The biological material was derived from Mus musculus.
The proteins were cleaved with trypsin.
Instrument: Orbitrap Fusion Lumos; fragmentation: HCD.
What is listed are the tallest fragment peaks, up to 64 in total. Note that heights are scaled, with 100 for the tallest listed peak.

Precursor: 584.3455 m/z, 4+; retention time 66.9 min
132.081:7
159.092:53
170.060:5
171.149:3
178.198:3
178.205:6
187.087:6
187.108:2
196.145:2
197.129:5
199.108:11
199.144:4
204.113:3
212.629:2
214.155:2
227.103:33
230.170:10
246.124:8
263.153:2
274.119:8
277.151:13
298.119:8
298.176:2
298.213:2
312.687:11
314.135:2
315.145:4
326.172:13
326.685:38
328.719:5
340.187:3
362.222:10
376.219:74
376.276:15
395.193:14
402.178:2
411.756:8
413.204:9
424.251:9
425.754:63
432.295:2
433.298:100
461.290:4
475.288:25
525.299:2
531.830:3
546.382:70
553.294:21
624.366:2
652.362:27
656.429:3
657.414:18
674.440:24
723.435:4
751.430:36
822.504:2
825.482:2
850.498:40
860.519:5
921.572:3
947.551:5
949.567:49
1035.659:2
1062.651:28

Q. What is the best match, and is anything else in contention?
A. [TMT6plex]-GHEVVVVIPEVSWQLGK[TMT6plex]
Estimated confidence: 99%

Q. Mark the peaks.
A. y1 = 376.28 | y2 = 433.30 | y3 = 546.38 | y4 = 674.44 | y5 = 860.52 | y6 = 947.55 | b2 = 424.25 | b2²⁺ = 212.63 | b3 = 553.29 | b3²⁺ = 277.15 | b4 = 652.36 | b4²⁺ = 326.69 | b5 = 751.43 | b5²⁺ = 376.22 | b6 = 850.50 | b6²⁺ = 425.75 | b7 = 949.57 | b7²⁺ = 475.29 | b8 = 1062.65 | b8²⁺ = 531.83 | y4-H2O = 656.43 | y4-NH3 = 657.41 | a3 = 525.30 | a4 = 624.37 | a5 = 723.44 | a6 = 822.50 | a7 = 921.57 | internal-VV-CO = 171.15 | internal-VS = 187.11 | internal-PE-CO = 199.11 | internal-VV = 199.14 | internal-PE = 227.10 | internal-SW-CO = 246.12 | internal-SW = 274.12 | internal-VVV = 298.21 | internal-WQ = 315.15 | internal-PEV = 326.17 | internal-IPE = 340.19 | internal-SWQ = 402.18 | internal-PEVS = 413.20 | imm. W = 159.09 | whole tag = 230.17

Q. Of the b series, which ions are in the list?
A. b2, b3, b4, b5, b6, b7 and b8.

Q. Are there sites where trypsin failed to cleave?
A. There are none.